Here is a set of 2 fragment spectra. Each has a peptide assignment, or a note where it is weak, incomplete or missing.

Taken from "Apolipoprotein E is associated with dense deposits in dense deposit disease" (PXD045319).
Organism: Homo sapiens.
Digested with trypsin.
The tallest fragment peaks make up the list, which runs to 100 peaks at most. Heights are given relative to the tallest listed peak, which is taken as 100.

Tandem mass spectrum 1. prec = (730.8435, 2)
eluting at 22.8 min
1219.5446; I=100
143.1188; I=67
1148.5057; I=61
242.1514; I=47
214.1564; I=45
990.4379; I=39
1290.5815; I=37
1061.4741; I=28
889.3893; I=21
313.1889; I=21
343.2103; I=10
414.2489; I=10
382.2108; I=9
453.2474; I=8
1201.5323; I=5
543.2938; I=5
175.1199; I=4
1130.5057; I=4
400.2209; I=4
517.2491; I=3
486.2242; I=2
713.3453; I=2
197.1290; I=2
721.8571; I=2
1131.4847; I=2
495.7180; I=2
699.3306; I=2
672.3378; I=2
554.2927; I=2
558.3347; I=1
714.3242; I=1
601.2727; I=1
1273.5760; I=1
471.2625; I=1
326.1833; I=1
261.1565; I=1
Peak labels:
m/z 143.1188: a1
m/z 175.1199: y1
m/z 214.1564: a2
m/z 242.1514: b2
m/z 313.1889: b3
m/z 326.1833: y3-17
m/z 343.2103: y3
m/z 382.2108: b4-18
m/z 400.2209: b4
m/z 414.2489: y4
m/z 453.2474: b5-18
m/z 471.2625: b5
m/z 495.7180: y9^2
m/z 543.2938: y5
m/z 554.2927: b6-18
m/z 601.2727: y12-18^2
m/z 672.3378: y6
m/z 714.3242: b7-18
m/z 889.3893: y8
m/z 990.4379: y9
m/z 1061.4741: y10
m/z 1130.5057: y11-18
m/z 1131.4847: y11-17
m/z 1148.5057: y11
m/z 1201.5323: y12-18
m/z 1219.5446: y12
m/z 1290.5815: y13
Match: (cam)-IAASATC(cam)GEEAPAR, 0.75
Neutral mass: 1459.672 Da

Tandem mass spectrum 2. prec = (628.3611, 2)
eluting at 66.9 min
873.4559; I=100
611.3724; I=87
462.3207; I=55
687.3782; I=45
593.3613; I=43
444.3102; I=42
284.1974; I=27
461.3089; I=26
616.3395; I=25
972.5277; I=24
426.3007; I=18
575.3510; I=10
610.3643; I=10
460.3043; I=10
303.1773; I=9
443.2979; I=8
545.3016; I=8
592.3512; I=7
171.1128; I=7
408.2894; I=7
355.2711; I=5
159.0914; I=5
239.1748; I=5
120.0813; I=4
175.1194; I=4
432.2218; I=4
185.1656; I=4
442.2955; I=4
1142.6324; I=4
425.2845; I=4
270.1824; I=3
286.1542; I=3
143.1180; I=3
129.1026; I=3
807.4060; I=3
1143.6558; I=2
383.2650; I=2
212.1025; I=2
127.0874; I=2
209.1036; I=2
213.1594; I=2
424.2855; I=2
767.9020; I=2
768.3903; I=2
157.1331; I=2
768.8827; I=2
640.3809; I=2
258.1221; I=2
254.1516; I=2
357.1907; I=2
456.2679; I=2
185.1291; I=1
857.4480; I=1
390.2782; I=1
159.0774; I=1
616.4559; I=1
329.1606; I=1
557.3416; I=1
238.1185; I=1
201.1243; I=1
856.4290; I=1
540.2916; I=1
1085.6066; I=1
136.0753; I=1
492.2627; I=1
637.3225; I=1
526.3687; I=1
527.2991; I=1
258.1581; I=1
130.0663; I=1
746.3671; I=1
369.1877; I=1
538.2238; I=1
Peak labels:
m/z 143.1180: a2
m/z 157.1331: internal AL-28
m/z 159.0914: imm. W
m/z 171.1128: b2
m/z 175.1194: y1
m/z 185.1291: internal AL
m/z 185.1656: internal LV-28
m/z 213.1594: internal LV
m/z 258.1221: internal WA
m/z 270.1824: internal GLV
m/z 284.1974: b3
m/z 286.1542: y3-17
m/z 303.1773: y3
m/z 329.1606: internal WAA
m/z 355.2711: a4
m/z 357.1907: internal VWA
m/z 383.2650: b4
m/z 432.2218: y4
m/z 545.3016: y5
m/z 616.3395: y6
m/z 640.3809: b6
m/z 687.3782: y7
m/z 856.4290: y8-17
m/z 873.4559: y8
m/z 972.5277: y9
m/z 1085.6066: y10
m/z 1142.6324: y11
Match: LGLVWAALQ(deam)GAR, 0.99
Share of listed intensity explained: 43% | Bonds covered: 10 of 11 | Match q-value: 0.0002 | Neutral mass: 1254.708 Da